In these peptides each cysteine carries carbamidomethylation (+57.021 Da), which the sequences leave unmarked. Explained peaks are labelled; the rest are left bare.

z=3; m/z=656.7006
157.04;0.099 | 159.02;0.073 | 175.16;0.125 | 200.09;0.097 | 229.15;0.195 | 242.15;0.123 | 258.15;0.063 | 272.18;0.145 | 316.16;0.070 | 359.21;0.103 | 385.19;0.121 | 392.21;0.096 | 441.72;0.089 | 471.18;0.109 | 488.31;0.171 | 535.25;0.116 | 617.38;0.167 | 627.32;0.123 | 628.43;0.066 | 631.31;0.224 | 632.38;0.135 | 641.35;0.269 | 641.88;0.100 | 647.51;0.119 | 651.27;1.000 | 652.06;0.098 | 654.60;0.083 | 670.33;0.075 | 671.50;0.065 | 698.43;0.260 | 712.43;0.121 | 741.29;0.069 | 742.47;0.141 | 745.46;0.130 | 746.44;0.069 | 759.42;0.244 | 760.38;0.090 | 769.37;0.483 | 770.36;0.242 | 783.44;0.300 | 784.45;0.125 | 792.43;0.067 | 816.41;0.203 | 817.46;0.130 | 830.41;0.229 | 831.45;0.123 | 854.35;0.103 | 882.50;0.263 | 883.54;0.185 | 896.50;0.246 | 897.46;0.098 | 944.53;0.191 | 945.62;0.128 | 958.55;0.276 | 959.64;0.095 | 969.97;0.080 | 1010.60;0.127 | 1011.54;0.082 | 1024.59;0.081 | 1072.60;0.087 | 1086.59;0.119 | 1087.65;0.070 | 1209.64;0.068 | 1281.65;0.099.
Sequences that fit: unidentified

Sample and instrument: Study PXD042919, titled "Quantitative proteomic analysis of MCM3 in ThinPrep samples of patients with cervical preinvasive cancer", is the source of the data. organism=Homo sapiens. Experimental condition: material: cervical cytology cells (ThinPrep liquid-based sample); method: Orbitrap Fusion Lumos, DDA. The protein sample was treated with trypsin for digestion. Fragments were measured at unit resolution, so match them within 0.5 m/z.